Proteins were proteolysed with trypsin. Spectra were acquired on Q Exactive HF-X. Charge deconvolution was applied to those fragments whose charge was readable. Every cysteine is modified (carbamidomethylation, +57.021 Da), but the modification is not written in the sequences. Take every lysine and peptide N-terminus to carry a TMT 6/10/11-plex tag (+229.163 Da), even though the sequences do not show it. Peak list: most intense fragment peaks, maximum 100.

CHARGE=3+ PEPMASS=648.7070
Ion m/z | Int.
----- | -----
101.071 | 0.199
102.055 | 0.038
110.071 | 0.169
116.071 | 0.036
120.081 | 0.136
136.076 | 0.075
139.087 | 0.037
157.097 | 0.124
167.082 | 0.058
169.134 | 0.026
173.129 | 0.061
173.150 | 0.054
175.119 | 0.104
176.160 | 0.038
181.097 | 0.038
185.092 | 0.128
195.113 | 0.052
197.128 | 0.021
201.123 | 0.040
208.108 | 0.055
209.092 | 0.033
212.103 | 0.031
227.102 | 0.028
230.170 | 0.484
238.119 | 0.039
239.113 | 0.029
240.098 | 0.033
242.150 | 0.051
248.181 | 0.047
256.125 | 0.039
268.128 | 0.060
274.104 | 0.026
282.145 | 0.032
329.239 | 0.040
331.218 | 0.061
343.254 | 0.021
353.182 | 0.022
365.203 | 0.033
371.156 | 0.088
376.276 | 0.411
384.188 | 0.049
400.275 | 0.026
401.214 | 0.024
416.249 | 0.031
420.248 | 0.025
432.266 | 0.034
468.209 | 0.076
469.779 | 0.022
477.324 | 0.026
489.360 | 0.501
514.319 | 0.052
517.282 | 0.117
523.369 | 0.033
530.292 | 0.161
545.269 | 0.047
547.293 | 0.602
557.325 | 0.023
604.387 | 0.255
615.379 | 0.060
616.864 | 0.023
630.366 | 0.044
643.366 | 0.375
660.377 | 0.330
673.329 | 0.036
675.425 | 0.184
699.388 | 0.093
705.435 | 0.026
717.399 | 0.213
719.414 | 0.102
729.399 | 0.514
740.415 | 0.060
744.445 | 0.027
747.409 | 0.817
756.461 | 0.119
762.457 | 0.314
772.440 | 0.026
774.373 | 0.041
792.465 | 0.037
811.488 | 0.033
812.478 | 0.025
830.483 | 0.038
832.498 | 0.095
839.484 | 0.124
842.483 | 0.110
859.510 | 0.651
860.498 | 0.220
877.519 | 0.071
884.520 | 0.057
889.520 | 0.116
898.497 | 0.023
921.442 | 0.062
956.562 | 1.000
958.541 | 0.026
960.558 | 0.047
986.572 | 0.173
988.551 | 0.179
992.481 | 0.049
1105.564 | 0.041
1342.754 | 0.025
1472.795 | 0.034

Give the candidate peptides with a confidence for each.
TTDLSIQPPSADLK, 0.99

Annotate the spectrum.
- y1, 376.28
- y2, 489.36
- y3, 604.39
- y4, 675.43
- y5, 762.46
- y6, 859.51
- y7, 956.56
- b1, 331.22
- b2, 432.27
- b3, 547.29
- b4, 660.38
- b5, 747.41
- b6, 860.50
- b7, 988.55
- y5-H2O, 744.45
- y7-H2O++, 469.78
- b5-H2O, 729.40
- b6-H2O, 842.48
- a5, 719.41
- a6, 832.50
- a7, 960.56
- internal-PS-CO, 157.10
- internal-PS-H2O, 167.08
- internal-LS-CO, 173.13
- internal-PS, 185.09
- internal-PP, 195.11
- internal-LS, 201.12
- internal-IQ, 242.15
- internal-SAD, 274.10
- internal-PPS, 282.15
- internal-PPSA, 353.18
- internal-PSAD, 371.16
- internal-PPSAD, 468.21
- Imm-Q, 101.07
- whole tag, 230.17

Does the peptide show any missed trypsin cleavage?
There are none.

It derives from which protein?
Protein AHNAK2 (AHNAK2, Q8IVF2), residues 2033 to 2046.

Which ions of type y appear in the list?
y1, y2, y3, y4, y5, y6 and y7.